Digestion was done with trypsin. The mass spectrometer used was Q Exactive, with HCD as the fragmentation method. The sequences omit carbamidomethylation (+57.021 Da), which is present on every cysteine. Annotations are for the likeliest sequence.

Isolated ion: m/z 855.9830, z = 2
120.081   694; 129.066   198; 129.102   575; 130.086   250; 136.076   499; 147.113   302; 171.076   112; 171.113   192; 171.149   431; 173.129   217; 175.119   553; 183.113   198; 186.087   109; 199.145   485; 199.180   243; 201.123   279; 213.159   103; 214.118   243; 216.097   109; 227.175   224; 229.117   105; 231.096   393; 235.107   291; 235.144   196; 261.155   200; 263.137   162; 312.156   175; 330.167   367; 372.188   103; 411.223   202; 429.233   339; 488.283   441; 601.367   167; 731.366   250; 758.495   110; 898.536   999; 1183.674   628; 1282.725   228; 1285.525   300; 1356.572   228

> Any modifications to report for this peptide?
The answer is no.

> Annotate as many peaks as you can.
{"y1 +K": 147.11, "y2 +N": 261.16, "y4 +VQ": 488.28, "y5 +L": 601.37, "y8 +PTV": 898.54, "y11 +GDI": 1183.67, "y12 +V": 1282.73, "b2 +VV": 199.15, "b4 +TE": 429.23, "y1-H2O": 129.10, "y1-NH3": 130.09, "y3-NH3": 372.19, "b4-H2O": 411.22, "a2": 171.15, "int(VT-CO)": 173.13, "int(VT-H2O)": 183.11, "int(VT)": 201.12, "int(VL)": 213.16, "int(EV)": 229.12, "int(TE)": 231.10, "int(VTE-H2O)": 312.16, "int(VTE)": 330.17}

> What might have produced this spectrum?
{"VVTEVGDIPTVLVQNK": "99%"}